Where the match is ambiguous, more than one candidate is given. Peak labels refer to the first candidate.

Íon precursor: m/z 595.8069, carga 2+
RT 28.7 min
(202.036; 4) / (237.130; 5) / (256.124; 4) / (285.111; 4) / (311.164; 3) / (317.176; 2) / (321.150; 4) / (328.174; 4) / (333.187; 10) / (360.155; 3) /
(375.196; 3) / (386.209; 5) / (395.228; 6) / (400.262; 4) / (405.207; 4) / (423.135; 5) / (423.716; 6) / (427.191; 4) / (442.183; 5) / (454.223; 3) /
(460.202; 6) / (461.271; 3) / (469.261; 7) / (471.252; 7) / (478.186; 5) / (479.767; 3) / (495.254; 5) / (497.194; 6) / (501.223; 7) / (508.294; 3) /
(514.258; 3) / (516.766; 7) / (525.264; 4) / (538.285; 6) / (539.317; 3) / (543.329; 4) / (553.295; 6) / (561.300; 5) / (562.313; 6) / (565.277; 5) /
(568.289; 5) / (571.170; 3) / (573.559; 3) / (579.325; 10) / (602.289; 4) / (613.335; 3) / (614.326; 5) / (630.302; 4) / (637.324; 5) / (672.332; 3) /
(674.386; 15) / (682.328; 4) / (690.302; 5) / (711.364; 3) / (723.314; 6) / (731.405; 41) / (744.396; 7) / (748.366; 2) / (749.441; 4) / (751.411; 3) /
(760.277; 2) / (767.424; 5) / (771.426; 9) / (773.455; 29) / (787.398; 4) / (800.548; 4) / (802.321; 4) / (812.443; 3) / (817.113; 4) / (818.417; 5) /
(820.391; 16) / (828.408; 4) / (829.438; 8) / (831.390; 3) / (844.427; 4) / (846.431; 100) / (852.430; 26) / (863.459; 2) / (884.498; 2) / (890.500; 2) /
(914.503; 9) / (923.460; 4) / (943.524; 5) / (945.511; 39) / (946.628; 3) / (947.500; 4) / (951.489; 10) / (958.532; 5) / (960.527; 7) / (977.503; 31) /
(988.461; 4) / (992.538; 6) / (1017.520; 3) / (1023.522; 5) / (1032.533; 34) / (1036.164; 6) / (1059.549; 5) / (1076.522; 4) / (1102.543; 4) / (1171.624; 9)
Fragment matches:
m/z 333.187: y2
m/z 561.300: y4
m/z 674.386: y5
m/z 731.405: y6
m/z 846.431: y7
m/z 423.716: y7++
m/z 945.511: y8
m/z 1032.533: y9
m/z 516.766: y9++
m/z 460.202: b5
m/z 630.302: b7
m/z 828.408: y7-H2O
m/z 1102.543: y10-NH3
m/z 442.183: b5-H2O
m/z 711.364: b8-H2O
Interpretation: ASSVDGLVEWK [very high]
Molecular formula: C53H83N13O18
Share of listed intensity explained: 37%
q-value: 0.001
Protein match: FAD-binding PCMH-type domain-containing protein (PDIGIT_LOCUS2715, A0A9W4XFE0)
Location: 443-453
Protein's organism: Periconia digitata
Observed mass: 1189.599 Da

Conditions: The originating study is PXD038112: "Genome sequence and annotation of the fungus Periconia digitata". Sample organism: Periconia digitata. Protease used: trypsin. Spectra were acquired on timsTOF Pro.